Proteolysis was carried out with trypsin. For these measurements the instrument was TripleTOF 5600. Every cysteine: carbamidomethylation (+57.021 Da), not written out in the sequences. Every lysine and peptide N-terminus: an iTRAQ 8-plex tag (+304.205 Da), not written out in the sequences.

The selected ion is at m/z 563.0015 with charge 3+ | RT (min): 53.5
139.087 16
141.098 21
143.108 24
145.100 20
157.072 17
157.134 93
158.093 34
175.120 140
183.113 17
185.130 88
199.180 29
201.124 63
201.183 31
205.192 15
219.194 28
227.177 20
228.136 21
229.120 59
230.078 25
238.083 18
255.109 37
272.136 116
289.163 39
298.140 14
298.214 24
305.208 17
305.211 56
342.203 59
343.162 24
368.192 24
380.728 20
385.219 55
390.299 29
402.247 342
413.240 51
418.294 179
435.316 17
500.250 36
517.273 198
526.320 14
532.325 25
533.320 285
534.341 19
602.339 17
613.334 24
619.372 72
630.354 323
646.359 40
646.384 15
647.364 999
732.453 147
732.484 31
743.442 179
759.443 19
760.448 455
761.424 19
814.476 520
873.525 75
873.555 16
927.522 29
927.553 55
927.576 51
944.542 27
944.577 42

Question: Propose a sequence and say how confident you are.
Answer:
#1 LDNLIAILDINR [very strong]

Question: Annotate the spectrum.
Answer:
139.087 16 ?
141.098 21 ?
143.108 24 ?
145.100 20 ?
157.072 17 ?
157.134 93 IA-CO internal
158.093 34 y_1-NH3
175.120 140 y_1
183.113 17 ?
185.130 88 IA internal
199.180 29 LI-CO internal
201.124 63 ?
201.183 31 ?
205.192 15 ?
219.194 28 ?
227.177 20 LI internal
228.136 21 ?
229.120 59 ?
230.078 25 DN internal
238.083 18 ?
255.109 37 ?
272.136 116 y_2-NH3
289.163 39 y_2
298.140 14 ?
298.214 24 LIA internal
305.208 17 ?
305.211 56 tag ion
342.203 59 ILD internal
343.162 24 DNL internal
368.192 24 ?
380.728 20 ?
385.219 55 y_3-NH3
390.299 29 a_1
402.247 342 y_3
413.240 51 AILD internal
418.294 179 b_1
435.316 17 ?
500.250 36 y_4-NH3
517.273 198 y_4
526.320 14 ?
532.325 25 ?
533.320 285 b_2
534.341 19 ?
602.339 17 ?
613.334 24 y_5-NH3
619.372 72 a_3
630.354 323 y_5
646.359 40 ?
646.384 15 ?
647.364 999 b_3
732.453 147 a_4
732.484 31 ?
743.442 179 y_6
759.443 19 ?
760.448 455 b_4
761.424 19 ?
814.476 520 y_7
873.525 75 b_5
873.555 16 ?
927.522 29 ?
927.553 55 y_8
927.576 51 ?
944.542 27 ?
944.577 42 b_6

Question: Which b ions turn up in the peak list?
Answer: b1, b2, b3, b4, b5 and b6.

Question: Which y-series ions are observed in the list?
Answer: y1, y2, y3, y4, y5, y6, y7 and y8.